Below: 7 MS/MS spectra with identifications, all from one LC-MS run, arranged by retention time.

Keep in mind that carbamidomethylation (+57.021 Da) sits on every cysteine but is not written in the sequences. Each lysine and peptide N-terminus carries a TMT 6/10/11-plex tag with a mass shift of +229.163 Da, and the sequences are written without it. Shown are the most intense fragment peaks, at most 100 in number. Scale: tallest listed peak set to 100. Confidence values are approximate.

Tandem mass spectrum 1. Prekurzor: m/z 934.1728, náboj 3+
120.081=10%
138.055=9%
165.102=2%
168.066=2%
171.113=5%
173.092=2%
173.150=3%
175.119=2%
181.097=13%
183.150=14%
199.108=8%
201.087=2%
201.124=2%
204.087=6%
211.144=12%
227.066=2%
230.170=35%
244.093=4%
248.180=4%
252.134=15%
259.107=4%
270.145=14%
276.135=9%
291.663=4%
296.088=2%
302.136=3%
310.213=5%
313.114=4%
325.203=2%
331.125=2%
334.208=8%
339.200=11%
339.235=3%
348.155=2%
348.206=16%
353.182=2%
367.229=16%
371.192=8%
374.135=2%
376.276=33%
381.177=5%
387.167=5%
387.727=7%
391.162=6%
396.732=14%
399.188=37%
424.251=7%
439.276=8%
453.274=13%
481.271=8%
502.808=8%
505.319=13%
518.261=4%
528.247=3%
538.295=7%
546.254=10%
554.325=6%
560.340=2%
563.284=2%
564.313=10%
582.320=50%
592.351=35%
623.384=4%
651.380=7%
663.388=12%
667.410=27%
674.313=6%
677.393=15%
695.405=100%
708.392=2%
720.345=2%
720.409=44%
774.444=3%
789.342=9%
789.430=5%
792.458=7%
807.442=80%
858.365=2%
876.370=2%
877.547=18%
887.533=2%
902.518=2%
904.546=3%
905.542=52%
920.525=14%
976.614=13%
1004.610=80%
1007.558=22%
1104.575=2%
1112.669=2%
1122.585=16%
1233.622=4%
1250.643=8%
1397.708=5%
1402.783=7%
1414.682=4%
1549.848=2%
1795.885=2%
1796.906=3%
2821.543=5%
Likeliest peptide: HGGTIPIVPTAEFQDSISGASEK with an M+1 precursor (0.99)
Formula: C118[13C]8H201N29[15N]2O40 | Bonds covered: 19 of 22
Fragment assignments: 120.08 (Imm-F) | 171.11 (int. PT-CO) | 173.09 (int. TA) | 181.10 (int. PT-H2O) | 183.15 (int. IP-CO) | 199.11 (int. PT) | 201.09 (int. AE) | 201.12 (int. SI) | 211.14 (int. IP) | 230.17 (cleaved tag) | 244.09 (int. QD) | 252.13 (int. PTA-H2O) | 270.15 (int. PTA) | 276.14 (int. FQ) | 291.66 (b4^2+) | 302.14 (int. TAE) | 310.21 (int. PIV) | 313.11 (int. QDS-H2O) | 331.13 (int. QDS) | 339.20 (b5-H2O^2+) | 339.24 (a1) | 348.16 (int. AEF) | 348.21 (b5^2+) | 367.23 (b1) | 376.28 (y1) | 387.73 (b6-H2O^2+) | 391.16 (int. FQD) | 396.73 (b6^2+) | 399.19 (int. PTAE) | 424.25 (b2) | 453.27 (b7^2+) | 481.27 (b3) | 502.81 (b8^2+) | 505.32 (y2) | 546.25 (int. PTAEF) | 554.33 (a4) | 564.31 (b4-H2O) | 582.32 (b4) | 592.35 (y3) | 663.39 (y4) | 667.41 (a5) | 674.31 (int. PTAEFQ) | 677.39 (b5-H2O) | 695.41 (b5) | 720.41 (y5) | 774.44 (b6-H2O) | 789.43 (y6-H2O) | 792.46 (b6) | 807.44 (y6) | 877.55 (a7) | 887.53 (b7-H2O) | 902.52 (y7-H2O) | 905.54 (b7) | 920.53 (y7) | 976.61 (a8) | 1004.61 (b8) | 1007.56 (y8) | 1104.58 (b20^2+) | 1122.59 (y9) | 1233.62 (y10-NH3) | 1250.64 (y10) | 1397.71 (y11) | 1402.78 (b12) | 1549.85 (b13) | 1795.89 (y15)

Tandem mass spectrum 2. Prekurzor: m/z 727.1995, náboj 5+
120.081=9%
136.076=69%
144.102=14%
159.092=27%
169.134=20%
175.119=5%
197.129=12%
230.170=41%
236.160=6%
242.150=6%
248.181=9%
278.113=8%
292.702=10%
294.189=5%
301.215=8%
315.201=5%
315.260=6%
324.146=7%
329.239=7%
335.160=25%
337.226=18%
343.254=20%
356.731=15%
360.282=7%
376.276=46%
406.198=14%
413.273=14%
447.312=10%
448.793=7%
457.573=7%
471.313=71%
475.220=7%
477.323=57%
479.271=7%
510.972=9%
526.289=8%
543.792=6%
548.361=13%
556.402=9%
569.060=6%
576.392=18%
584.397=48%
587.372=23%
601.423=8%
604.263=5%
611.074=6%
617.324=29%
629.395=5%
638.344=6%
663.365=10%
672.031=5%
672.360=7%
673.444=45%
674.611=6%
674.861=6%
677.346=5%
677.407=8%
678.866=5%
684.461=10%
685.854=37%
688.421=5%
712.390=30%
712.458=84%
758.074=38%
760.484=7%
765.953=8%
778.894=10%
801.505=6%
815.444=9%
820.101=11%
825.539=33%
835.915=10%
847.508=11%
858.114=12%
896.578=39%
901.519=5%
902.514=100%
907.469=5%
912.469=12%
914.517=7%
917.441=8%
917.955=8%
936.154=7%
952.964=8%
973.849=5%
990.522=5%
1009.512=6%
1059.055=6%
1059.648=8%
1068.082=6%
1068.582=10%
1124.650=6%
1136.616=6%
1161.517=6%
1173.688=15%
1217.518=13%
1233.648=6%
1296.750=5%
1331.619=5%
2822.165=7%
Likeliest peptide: LQLQLAYNWHFEVNDRKDPQETAK with an M+1 precursor (0.99)
Formula: C156[13C]12H259N40[15N]3O46 | Bonds covered: 17 of 23
Fragment assignments: 120.08 (Imm-F) | 136.08 (Imm-Y) | 159.09 (Imm-W) | 230.17 (cleaved tag) | 242.15 (int. QL) | 278.11 (int. YN) | 315.26 (a1) | 324.15 (int. WH) | 343.25 (b1) | 376.28 (y1) | 447.31 (y2) | 471.31 (b2) | 510.97 (y9^3+) | 548.36 (y3) | 556.40 (a3) | 584.40 (b3) | 629.40 (int. DRK) | 663.37 (y13^3+) | 677.41 (y4) | 684.46 (a4) | 712.39 (y14^3+) | 712.46 (b4) | 758.07 (y15^3+) | 765.95 (y9^2+) | 820.10 (y16^3+) | 825.54 (b5) | 858.11 (y17^3+) | 896.58 (b6) | 902.51 (y6) | 912.47 (y18^3+) | 936.15 (y19^3+) | 973.85 (y20^3+) | 1059.65 (b7) | 1068.08 (y14^2+) | 1068.58 (y14^2+ 13C) | 1136.62 (y15^2+) | 1173.69 (b8)

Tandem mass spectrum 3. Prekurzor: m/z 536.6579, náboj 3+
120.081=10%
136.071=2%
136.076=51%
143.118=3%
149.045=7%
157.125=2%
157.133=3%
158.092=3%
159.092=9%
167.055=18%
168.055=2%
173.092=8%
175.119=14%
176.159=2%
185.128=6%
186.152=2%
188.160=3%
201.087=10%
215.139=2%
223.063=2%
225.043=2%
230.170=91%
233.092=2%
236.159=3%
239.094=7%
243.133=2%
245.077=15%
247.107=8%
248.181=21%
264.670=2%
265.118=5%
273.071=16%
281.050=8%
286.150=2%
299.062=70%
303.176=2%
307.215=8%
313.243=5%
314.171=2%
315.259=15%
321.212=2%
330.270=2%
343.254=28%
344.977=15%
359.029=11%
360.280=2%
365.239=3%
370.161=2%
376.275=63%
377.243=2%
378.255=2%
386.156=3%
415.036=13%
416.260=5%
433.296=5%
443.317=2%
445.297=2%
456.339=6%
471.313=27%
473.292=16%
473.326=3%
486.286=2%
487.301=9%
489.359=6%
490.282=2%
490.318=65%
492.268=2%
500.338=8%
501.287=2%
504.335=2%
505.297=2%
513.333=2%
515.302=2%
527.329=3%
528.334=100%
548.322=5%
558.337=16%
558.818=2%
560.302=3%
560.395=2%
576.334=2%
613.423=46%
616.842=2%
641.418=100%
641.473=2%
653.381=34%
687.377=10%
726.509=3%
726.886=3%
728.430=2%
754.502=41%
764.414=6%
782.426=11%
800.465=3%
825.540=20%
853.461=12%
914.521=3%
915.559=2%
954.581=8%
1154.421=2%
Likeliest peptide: IQGIIAEYNK with an M+1 precursor (0.99)
Formula: C68[13C]8H125N15[15N]2O20 | Bonds covered: 9 of 9
Fragment assignments: 136.08 (Imm-Y) | 157.13 (int. IA-CO) | 173.09 (int. AE-CO) | 185.13 (int. IA) | 201.09 (int. AE) | 230.17 (cleaved tag) | 314.17 (int. IAE) | 315.26 (a1) | 343.25 (b1) | 376.28 (y1) | 443.32 (a2) | 471.31 (b2) | 473.29 (y2-NH3) | 490.32 (y2) | 500.34 (a3) | 528.33 (b3) | 613.42 (a4) | 641.42 (b4) | 653.38 (y3) | 726.51 (a5) | 754.50 (b5) | 764.41 (y4-H2O) | 782.43 (y4) | 825.54 (b6) | 853.46 (y5) | 954.58 (b7)

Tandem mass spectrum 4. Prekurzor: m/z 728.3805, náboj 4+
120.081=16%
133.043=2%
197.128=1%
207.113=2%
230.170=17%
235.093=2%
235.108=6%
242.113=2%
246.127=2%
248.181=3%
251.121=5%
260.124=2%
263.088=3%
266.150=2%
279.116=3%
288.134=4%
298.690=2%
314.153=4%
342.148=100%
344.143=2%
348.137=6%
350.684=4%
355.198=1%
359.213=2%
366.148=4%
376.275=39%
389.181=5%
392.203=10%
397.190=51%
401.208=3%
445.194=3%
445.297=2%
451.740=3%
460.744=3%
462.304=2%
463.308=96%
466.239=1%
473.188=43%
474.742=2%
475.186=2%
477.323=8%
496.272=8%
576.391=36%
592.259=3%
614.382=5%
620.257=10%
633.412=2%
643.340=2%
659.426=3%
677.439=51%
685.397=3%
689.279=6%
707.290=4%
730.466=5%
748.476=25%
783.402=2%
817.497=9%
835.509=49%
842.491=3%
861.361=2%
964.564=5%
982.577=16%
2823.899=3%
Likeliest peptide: EHFGTFFECLQESLLDLHTK with an M+1 precursor (0.90)
Formula: C127[13C]8H203N29[15N]2O38S | Bonds covered: 10 of 19
Fragment assignments: 120.08 (Imm-F) | 133.04 (Imm-C(cam)) | 230.17 (cleaved tag) | 298.69 (y3-H2O^2+) | 350.68 (b4^2+) | 359.21 (b1) | 376.28 (y1) | 392.20 (b5-H2O^2+) | 401.21 (b5^2+) | 474.74 (b6^2+) | 477.32 (y2) | 496.27 (b2) | 614.38 (y3) | 643.34 (b3) | 783.40 (b5-H2O) | 842.49 (y5)

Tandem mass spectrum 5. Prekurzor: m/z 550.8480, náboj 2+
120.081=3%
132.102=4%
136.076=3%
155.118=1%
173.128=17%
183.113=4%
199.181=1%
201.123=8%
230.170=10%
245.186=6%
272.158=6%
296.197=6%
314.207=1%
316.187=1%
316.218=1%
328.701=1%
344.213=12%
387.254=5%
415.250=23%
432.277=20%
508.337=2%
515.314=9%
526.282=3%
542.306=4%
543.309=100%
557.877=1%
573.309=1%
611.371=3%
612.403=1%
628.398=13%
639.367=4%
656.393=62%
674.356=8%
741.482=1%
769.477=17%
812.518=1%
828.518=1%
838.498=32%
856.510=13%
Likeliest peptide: NAQLLSLI (0.99)
Formula: C47[13C]4H90N11[15N]O14 | Bonds covered: 7 of 7
Fragment assignments: 132.10 (y1) | 173.13 (int. LS-CO) | 183.11 (int. LS-H2O) | 201.12 (int. LS) | 230.17 (cleaved tag) | 245.19 (y2) | 314.21 (y3-H2O) | 316.22 (a1) | 344.21 (b1) | 387.25 (a2) | 415.25 (b2) | 515.31 (a3) | 526.28 (b3-NH3) | 543.31 (b3) | 628.40 (a4) | 639.37 (b4-NH3) | 656.39 (b4) | 741.48 (a5) | 769.48 (b5) | 828.52 (a6) | 838.50 (b6-H2O) | 856.51 (b6)

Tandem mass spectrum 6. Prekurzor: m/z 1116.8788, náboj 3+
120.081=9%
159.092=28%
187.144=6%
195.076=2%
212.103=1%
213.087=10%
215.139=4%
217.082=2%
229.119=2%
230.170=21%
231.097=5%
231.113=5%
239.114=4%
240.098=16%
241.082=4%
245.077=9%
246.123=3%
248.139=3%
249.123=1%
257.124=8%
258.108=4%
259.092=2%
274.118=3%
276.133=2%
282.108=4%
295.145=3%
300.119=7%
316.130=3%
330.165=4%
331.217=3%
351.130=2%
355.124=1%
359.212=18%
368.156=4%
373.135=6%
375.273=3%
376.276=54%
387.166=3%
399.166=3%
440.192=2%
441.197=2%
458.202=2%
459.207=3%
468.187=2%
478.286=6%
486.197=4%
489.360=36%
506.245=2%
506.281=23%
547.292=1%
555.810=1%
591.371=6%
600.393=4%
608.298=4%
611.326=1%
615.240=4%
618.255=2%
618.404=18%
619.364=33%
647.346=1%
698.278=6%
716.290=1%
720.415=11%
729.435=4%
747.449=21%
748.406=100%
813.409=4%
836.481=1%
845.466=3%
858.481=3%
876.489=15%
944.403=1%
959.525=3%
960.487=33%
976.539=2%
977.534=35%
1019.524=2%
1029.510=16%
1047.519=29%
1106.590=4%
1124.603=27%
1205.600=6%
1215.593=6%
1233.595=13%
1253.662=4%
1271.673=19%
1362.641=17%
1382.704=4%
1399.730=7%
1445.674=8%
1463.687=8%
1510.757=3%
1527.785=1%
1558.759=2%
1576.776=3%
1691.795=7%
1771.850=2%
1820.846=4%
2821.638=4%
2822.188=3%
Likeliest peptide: EFLEPDSWETLDQ(+0.98)QQFFTEEELK with an M+1 precursor (0.85) / anything else (0.15)
Formula: C147[13C]8H225N29[15N]2O51 | Bonds covered: 22 of 22
Fragment assignments: 120.08 (Imm-F) | 159.09 (Imm-W) | 187.14 (int. TL-CO) | 213.09 (int. PD) | 215.14 (int. TL) | 217.08 (int. DQ(+0.98)-CO) | 229.12 (int. LD) | 230.17 (cleaved tag) | 231.10 (int. ET) | 231.11 (int. FT-H2O) | 241.08 (int. EE-H2O) | 245.08 (int. DQ(+0.98)) | 246.12 (int. SW-CO) | 248.14 (int. QF-CO) | 249.12 (int. FT) | 257.12 (int. QQ) | 258.11 (int. Q(+0.98)Q) | 259.09 (int. EE) | 274.12 (int. SW) | 276.13 (int. QF) | 282.11 (int. PDS-H2O) | 295.15 (int. FF) | 300.12 (int. PDS) | 316.13 (int. WE) | 330.17 (int. TLD) | 331.22 (a1) | 359.21 (b1) | 373.14 (int. DQ(+0.98)Q) | 376.28 (y1) | 459.21 (int. ETLD) | 478.29 (a2) | 486.20 (int. PDSW) | 489.36 (y2) | 506.28 (b2) | 591.37 (a3) | 600.39 (y3-H2O) | 615.24 (int. PDSWE) | 618.40 (y3) | 619.36 (b3) | 716.29 (int. PDSWET) | 720.42 (a4) | 729.44 (y4-H2O) | 747.45 (y4) | 748.41 (b4) | 845.47 (b5) | 858.48 (y5-H2O) | 876.49 (y5) | 959.53 (y6-H2O) | 960.49 (b6) | 977.53 (y6) | 1019.52 (a7) | 1029.51 (b7-H2O) | 1047.52 (b7) | 1106.59 (y7-H2O) | 1124.60 (y7) | 1205.60 (a8) | 1215.59 (b8-H2O) | 1233.60 (b8) | 1253.66 (y8-H2O) | 1271.67 (y8) | 1362.64 (b9) | 1382.70 (y9-NH3) | 1399.73 (y9) | 1445.67 (b10-H2O) | 1463.69 (b10) | 1510.76 (y10-NH3) | 1527.79 (y10) | 1558.76 (b11-H2O) | 1576.78 (b11) | 1691.80 (b12) | 1771.85 (y12) | 1820.85 (b13)

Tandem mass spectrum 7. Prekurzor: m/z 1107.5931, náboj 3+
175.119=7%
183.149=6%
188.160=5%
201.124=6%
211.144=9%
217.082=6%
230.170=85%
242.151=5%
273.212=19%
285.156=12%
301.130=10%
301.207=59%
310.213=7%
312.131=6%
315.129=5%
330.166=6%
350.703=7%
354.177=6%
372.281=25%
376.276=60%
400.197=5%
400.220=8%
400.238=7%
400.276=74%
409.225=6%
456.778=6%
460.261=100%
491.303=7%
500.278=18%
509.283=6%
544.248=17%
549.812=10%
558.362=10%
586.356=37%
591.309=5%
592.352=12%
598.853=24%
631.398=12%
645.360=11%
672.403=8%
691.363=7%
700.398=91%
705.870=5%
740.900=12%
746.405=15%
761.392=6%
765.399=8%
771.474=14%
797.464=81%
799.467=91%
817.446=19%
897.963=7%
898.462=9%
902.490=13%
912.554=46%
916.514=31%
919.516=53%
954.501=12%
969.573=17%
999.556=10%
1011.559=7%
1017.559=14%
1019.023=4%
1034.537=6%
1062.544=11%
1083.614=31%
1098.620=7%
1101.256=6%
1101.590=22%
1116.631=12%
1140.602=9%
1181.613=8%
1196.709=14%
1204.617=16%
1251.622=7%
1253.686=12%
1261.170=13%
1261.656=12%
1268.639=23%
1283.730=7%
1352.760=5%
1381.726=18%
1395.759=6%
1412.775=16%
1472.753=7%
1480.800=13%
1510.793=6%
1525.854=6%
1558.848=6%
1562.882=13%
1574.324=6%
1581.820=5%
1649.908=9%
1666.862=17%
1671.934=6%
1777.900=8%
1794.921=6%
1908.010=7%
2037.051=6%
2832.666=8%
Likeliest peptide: AVWNVLGNLSEIQGEVLSFDGNRTDK with an M+1 precursor (0.99)
Formula: C141[13C]8H237N37[15N]2O46 | Bonds covered: 22 of 25
Fragment assignments: 201.12 (int. LS) | 217.08 (int. SE) | 230.17 (cleaved tag) | 242.15 (int. IQ) | 273.21 (a1) | 285.16 (int. LGN) | 301.13 (int. WN) | 301.21 (b1) | 315.13 (int. QGE) | 330.17 (int. LSE) | 372.28 (a2) | 376.28 (y1) | 400.20 (int. VWN) | 400.28 (b2) | 460.26 (y6^2+) | 491.30 (y2) | 558.36 (a3) | 586.36 (b3) | 591.31 (y8^2+) | 592.35 (y3) | 672.40 (a4) | 691.36 (y10^2+) | 700.40 (b4) | 740.90 (y11^2+) | 771.47 (a5) | 799.47 (b5) | 897.96 (y14^2+) | 898.46 (y14^2+ 13C) | 902.49 (y6-NH3) | 912.55 (b6) | 919.52 (y6) | 954.50 (y15^2+) | 969.57 (b7) | 1019.02 (y16^2+) | 1034.54 (y7) | 1062.54 (y17^2+) | 1083.61 (b8) | 1101.26 (precursor-H2O^3+) | 1101.59 (precursor-NH3^3+) | 1181.61 (y8) | 1196.71 (b9) | 1204.62 (y20^2+) | 1251.62 (y9-NH3) | 1261.17 (y21^2+) | 1268.64 (y9) | 1283.73 (b10) | 1381.73 (y10) | 1395.76 (b11-NH3) | 1412.78 (b11) | 1472.75 (b25^2+) | 1480.80 (y11) | 1525.85 (b12) | 1666.86 (y13) | 1777.90 (y14-NH3) | 1794.92 (y14) | 1908.01 (y15) | 2037.05 (y16)

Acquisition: Sampled organism(s): Homo sapiens. Digested with trypsin. The spectra come from Q Exactive, and fragmentation was by HCD.